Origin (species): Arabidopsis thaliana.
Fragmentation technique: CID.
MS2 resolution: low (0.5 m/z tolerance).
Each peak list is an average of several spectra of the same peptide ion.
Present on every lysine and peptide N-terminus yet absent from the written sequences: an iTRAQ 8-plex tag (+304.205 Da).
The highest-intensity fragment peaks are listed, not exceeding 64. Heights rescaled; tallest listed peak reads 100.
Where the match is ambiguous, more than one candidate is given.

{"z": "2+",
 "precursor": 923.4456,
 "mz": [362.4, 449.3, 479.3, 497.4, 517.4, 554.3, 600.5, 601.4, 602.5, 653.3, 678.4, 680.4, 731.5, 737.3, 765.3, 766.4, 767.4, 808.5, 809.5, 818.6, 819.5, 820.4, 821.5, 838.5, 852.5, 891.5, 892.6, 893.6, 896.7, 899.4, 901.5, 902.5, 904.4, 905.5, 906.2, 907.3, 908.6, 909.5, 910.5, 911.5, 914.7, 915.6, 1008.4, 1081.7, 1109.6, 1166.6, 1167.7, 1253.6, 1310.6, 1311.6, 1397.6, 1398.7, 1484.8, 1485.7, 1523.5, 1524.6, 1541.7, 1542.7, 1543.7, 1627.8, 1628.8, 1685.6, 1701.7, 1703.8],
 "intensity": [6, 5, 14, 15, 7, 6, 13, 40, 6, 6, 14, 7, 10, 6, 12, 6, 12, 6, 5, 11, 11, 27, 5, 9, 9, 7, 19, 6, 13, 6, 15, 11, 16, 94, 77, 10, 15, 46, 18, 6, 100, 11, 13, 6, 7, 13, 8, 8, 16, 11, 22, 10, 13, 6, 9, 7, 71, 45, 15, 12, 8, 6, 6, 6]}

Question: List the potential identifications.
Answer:
* GSSGSGTVGSSGSGTGGSR [almost certain]

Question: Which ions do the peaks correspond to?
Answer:
- 362.4: b1
- 449.3: b2
- 517.4: y6-NH3
- 678.4: y8
- 680.4: b5
- 737.3: b6
- 765.3: y9
- 766.4: y9 isotope
- 820.4: b7-H2O
- 838.5: b7
- 852.5: y10
- 891.5: y11-H2O
- 909.5: y11
- 910.5: y11 isotope
- 914.7: parent-H2O²⁺
- 1008.4: y12
- 1081.7: b10
- 1109.6: y13
- 1166.6: y14
- 1167.7: y14 isotope
- 1253.6: y15
- 1310.6: y16
- 1311.6: y16 isotope
- 1397.6: y17
- 1398.7: y17 isotope
- 1484.8: y18
- 1485.7: y18 isotope